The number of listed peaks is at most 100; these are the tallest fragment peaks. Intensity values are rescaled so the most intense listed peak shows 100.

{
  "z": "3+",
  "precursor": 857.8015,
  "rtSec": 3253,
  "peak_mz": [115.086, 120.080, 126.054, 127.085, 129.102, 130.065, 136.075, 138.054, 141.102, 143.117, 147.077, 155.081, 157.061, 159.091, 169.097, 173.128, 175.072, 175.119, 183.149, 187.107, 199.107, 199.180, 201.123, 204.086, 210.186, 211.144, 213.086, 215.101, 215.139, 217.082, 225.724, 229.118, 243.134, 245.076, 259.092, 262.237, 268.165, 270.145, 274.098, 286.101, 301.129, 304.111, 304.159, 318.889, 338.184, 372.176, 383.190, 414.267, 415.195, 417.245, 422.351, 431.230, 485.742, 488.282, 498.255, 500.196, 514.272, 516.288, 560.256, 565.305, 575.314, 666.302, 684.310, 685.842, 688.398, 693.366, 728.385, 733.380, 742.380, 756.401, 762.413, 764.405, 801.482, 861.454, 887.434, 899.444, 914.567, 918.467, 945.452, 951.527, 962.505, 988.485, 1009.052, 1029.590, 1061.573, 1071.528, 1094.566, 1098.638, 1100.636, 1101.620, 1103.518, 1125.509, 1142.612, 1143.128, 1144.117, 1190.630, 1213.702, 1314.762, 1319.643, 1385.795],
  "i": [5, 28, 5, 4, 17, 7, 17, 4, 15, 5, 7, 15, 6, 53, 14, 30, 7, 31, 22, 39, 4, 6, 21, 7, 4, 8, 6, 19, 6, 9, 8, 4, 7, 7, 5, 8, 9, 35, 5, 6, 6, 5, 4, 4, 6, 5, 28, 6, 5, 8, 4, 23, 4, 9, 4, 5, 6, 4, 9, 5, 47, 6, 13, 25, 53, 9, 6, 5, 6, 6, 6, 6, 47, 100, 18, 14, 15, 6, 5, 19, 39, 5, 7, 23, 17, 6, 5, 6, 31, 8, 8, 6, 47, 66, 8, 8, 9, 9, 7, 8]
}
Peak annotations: 175.119 y1 +R, 304.159 y2 +E, 417.245 y3 +L, 488.282 y4 +A, 575.314 y5 +S, 688.398 y6 +L, 801.482 y7 +I, 914.567 y8 +L, 1029.590 y9 +D, 1100.636 y10 +A, 1213.702 y11 +I, 1314.762 y12 +T, 1385.795 y13 +A, 951.527 y18++, 1009.052 y19++ +D, 1142.612 y22++ +PGL, 175.072 b2 +SS, 157.061 b2-H2O, 270.145 b3-H2O, 1190.630 b24-NH3++, 147.077 a2, 268.165 int LPG, 383.190 int PGLD, 414.267 int KATI
Peptide candidates:
#1 SSLPGLDTAESKATIADLILSALER (prob. 99%)
Share of listed intensity explained: 34%
Species: Homo sapiens
Measured neutral mass: 2570.383 Da
Order not fixed by the main ion series: P4-L6, T8-K12

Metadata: Sample from Homo sapiens. Sample conditions: material: urine; clinical group: healthy; extract: protein fraction (ultrafiltration retentate, digested); fraction: fraction 3-5; method: LC-MS/MS, Q Exactive. Fragmented by HCD.